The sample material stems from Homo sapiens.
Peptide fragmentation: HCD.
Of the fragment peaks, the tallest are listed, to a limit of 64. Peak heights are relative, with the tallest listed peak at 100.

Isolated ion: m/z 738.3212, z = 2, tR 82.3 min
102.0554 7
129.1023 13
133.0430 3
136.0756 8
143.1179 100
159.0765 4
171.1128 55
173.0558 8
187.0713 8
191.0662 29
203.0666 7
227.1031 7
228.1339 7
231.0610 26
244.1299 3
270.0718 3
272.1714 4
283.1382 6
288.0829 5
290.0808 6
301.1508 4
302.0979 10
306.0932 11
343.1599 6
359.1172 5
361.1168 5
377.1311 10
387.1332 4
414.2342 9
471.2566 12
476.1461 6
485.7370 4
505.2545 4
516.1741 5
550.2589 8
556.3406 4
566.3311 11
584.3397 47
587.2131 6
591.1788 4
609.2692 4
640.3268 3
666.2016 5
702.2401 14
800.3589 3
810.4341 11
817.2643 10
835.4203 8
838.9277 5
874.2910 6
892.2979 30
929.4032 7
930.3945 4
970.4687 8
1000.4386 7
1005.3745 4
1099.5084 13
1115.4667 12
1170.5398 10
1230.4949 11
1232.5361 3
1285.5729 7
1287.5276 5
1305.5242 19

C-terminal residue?
Glycine (G)

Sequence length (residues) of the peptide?
The peptide has 14 residues.

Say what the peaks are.
143.1179 is a2, 171.1128 is b2, 584.3397 is b6, 892.2979 is y8, 191.0662 is y2, 231.0610 is int(DD), 1305.5242 is y12, 702.2401 is int(PEC[Carbamidomethyl]EAD), 1099.5084 is b10, 1115.4667 is y10-H2O, 471.2566 is b5, 566.3311 is b6-H2O, 1230.4949 is y11-H2O, 810.4341 is b8, 306.0932 is y3, 377.1311 is y4, 302.0979 is int(ADD), 1170.5398 is b11, 414.2342 is int(GDKL), 187.0713 is int(AD), 173.0558 is y2-H2O, 970.4687 is b9, 550.2589 is b10++, 102.0554 is imm. E, 228.1339 is b3, 203.0666 is int(DD-CO), 227.1031 is int(PE), 1285.5729 is b12, 290.0808 is int(EC[Carbamidomethyl]), 476.1461 is int(C[Carbamidomethyl]EAD), 343.1599 is b4, 587.2131 is int(PEC[Carbamidomethyl]EA), 874.2910 is y8-H2O, 288.0829 is y3-H2O, 666.2016 is y6, 516.1741 is int(PEC[Carbamidomethyl]E), 359.1172 is y4-H2O, 361.1168 is int(C[Carbamidomethyl]EA), 301.1508 is int(GDK), 387.1332 is int(PEC[Carbamidomethyl]), 159.0765 is int(AD-CO), 485.7370 is b9++, 1005.3745 is y9, 133.0430 is imm. C(cam), 244.1299 is int(DK)

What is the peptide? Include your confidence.
AVGDKLPEC[Carbamidomethyl]EADDG
Estimated confidence: firm, 99%

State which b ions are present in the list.
b2, b3, b4, b5, b6, b8, b9, b10, b11 and b12.